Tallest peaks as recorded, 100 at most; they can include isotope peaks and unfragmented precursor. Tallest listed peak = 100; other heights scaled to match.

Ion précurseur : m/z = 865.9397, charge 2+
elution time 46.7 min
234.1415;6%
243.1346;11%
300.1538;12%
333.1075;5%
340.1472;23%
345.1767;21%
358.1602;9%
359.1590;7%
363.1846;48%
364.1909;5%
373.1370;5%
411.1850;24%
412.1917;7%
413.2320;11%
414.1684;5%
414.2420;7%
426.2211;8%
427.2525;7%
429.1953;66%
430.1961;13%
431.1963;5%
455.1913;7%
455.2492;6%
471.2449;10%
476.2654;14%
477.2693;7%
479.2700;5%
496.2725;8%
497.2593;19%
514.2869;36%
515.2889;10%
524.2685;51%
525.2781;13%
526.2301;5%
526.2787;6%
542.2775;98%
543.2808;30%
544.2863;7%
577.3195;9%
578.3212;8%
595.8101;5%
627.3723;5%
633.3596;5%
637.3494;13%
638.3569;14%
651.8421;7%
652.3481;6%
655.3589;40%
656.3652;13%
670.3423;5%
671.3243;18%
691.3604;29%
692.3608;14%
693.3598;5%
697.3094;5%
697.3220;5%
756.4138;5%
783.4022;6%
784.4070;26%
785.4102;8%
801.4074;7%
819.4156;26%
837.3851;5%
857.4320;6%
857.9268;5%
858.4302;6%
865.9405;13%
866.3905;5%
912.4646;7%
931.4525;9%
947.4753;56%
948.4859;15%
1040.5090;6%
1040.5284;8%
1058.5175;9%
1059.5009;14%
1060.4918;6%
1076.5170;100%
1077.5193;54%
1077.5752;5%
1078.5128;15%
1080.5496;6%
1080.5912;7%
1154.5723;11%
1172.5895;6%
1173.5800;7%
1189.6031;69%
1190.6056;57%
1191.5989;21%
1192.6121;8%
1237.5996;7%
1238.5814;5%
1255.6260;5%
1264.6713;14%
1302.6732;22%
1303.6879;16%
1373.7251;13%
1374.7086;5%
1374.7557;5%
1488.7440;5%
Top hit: ELDALLEQQNTIESK
Probability correct: 0.99
Formula: C73H123N19O29 | Error: -4.9 ppm | Bonds covered: 13 of 14 | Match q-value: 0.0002 | Neutral mass: 1729.865 Da
Fragment ions:
y2: 234.1415
b2: 243.1346
int. LDA: 300.1538
b3-H2O: 340.1472
y3-H2O: 345.1767
b3: 358.1602
y3: 363.1846
y3 iso1: 364.1909
b4-H2O: 411.1850
b4-H2O iso1: 412.1917
int. ALLE: 427.2525
b4: 429.1953
b4 iso1: 430.1961
b4 iso2: 431.1963
y4: 476.2654
y4 iso1: 477.2693
a5: 514.2869
a5 iso1: 515.2889
b5-H2O: 524.2685
b5: 542.2775
b5 iso1: 543.2808
b5 iso2: 544.2863
y5: 577.3195
a6: 627.3723
b6-H2O: 637.3494
y11++: 651.8421
y11++ iso1: 652.3481
b6: 655.3589
b6 iso1: 656.3652
y6: 691.3604
y6 iso1: 692.3608
y6 iso2: 693.3598
a7: 756.4138
b7: 784.4070
b7 iso1: 785.4102
y14++: 801.4074
y7: 819.4156
precursor-NH3++: 857.4320
precursor-NH3++ iso1: 857.9268
precursor-NH3++ iso2: 858.4302
precursor++: 865.9405
b8: 912.4646
y8: 947.4753
y8 iso1: 948.4859
b9: 1040.5284
y9-H2O: 1058.5175
y9-NH3: 1059.5009
y9: 1076.5170
y9 iso1: 1077.5193
b10: 1154.5723
y10-NH3: 1172.5895
y10: 1189.6031
y10 iso1: 1190.6056
y10 iso2: 1191.5989
y10 iso3: 1192.6121
b11-H2O: 1237.5996
b11-NH3: 1238.5814
b11: 1255.6260
y11: 1302.6732
y11 iso1: 1303.6879
y12: 1373.7251
y13: 1488.7440

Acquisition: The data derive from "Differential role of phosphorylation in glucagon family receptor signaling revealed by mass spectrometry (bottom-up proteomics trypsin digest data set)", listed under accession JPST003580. Source organism: Homo sapiens. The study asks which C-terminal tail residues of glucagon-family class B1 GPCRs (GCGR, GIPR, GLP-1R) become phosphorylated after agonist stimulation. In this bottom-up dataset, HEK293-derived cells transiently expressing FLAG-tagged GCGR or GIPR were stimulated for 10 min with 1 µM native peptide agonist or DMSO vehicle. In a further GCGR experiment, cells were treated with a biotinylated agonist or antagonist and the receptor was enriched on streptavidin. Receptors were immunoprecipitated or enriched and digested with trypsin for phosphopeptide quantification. Experimental condition: strain: FreeStyle 293-F; material: cells; treatment: vehicle (DMSO); time: 10 min. The enzyme used for digestion was trypsin.